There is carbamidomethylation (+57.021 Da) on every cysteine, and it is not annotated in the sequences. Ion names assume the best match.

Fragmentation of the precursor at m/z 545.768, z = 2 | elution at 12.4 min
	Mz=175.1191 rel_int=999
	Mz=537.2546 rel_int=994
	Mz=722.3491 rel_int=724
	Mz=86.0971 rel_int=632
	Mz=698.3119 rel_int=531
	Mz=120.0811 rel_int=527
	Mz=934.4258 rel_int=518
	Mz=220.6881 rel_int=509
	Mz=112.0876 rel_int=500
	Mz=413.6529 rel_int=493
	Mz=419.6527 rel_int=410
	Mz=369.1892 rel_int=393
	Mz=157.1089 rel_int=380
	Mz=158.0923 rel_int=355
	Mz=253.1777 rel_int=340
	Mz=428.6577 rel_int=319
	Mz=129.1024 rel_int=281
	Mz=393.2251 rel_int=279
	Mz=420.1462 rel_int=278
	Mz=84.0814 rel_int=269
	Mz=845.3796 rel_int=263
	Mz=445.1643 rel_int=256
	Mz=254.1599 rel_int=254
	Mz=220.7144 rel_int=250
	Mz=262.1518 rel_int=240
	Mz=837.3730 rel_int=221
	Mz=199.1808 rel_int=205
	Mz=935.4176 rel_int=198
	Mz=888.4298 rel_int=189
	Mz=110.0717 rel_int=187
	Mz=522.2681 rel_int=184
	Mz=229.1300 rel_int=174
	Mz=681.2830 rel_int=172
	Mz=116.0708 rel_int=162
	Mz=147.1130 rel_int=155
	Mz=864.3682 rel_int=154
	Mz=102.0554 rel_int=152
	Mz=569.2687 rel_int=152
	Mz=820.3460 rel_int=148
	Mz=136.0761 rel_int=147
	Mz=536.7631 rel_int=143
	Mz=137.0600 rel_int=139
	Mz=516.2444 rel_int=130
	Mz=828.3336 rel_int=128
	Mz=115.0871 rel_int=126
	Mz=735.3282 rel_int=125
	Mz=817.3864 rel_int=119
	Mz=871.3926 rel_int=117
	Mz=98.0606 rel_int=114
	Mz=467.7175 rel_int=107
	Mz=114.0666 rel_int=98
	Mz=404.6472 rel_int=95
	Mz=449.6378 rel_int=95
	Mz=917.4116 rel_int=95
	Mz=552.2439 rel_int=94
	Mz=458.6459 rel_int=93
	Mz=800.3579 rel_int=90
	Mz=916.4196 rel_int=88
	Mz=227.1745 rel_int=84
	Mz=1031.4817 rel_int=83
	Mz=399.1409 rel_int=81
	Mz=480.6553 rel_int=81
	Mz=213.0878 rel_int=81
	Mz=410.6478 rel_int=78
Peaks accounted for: 175.1191 (y1), 393.2251 (y3), 522.2681 (y4), 722.3491 (y6), 837.3730 (y7), 934.4258 (y8), 467.7175 (y8(2+)), 254.1599 (b2), 369.1892 (b3), 569.2687 (b5), 698.3119 (b6), 845.3796 (b7), 916.4196 (b8), 157.1089 (y1-18), 158.0923 (y1-17), 229.1300 (y2-17), 820.3460 (y7-17), 552.2439 (b5-17), 681.2830 (b6-17), 817.3864 (a7), 536.7631 (parent-18(2+)), 537.2546 (parent-17(2+)), 213.0878 (internal PD), 102.0554 (immonium E), 112.0876 (immonium R-17), 120.0811 (immonium F)
Rank 1: RPDAEEFAR [99%]
Modified residues: none
Molecular formula: C46H71N15O16
Theoretical neutral mass: 1089.5203 Da
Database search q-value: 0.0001
Protein's organism: Saccharomyces cerevisiae
Precursor neutral mass: 1089.521 Da
Order not shown by the fragments: A4-E5

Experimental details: Species: Saccharomyces cerevisiae. Recorded for this sample: strain: BY4741; material: anti-HA immunoprecipitate of cell lysate; genotype: rub1 deletion expressing HA-tagged yeast Rub1; treatment: anti-HA immunoprecipitation; medium: YPD; extract: in-gel tryptic digest. Peptides were produced with trypsin as the protease. The fragmentation method was HCD, and the measurements were made on Q Exactive HF.